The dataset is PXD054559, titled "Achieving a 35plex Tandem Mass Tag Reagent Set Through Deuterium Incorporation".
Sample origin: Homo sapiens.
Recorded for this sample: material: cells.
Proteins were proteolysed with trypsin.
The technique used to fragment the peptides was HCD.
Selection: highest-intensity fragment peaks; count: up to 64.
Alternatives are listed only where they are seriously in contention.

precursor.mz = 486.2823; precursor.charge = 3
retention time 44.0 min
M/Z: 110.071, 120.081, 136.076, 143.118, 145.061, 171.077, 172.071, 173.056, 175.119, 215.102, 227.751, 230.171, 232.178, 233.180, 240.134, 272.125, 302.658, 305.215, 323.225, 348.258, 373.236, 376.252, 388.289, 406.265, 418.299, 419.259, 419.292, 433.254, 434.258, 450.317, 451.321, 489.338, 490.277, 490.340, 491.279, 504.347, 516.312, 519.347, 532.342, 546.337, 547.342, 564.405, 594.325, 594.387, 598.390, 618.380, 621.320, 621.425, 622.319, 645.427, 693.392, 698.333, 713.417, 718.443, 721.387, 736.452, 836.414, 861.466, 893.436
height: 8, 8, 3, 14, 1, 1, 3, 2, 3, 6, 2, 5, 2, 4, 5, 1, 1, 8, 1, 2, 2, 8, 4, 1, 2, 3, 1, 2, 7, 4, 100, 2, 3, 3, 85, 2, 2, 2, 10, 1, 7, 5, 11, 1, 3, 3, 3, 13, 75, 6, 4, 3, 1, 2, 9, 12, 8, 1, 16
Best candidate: (+304.21)-ADMVDGIK(+304.21)
ID confidence: 99%
Mods: a TMTpro tag on the N-terminus and a TMTpro tag on K8
Chemical formula: C51[13C]14H111N11[15N]4O19S
Monoisotopic mass: 1455.8252 Da
Explained intensity: 73%
Protein: Neuralized-like protein 4 (NEURL4, Q96JN8)
Residues: 1313-1320
Labelled peaks:
ion	m/z
int DG-28	145.061
int DG	173.056
int VD	215.102
int VDG	272.125
whole tag	305.215
a1	348.258
b1	376.252
y1	451.321
b2	491.279
y2	564.405
a3	594.325
y3	621.425
b3	622.319
a4	693.392
y4-18	718.443
b4	721.387
y4	736.452
b5	836.414
b6	893.436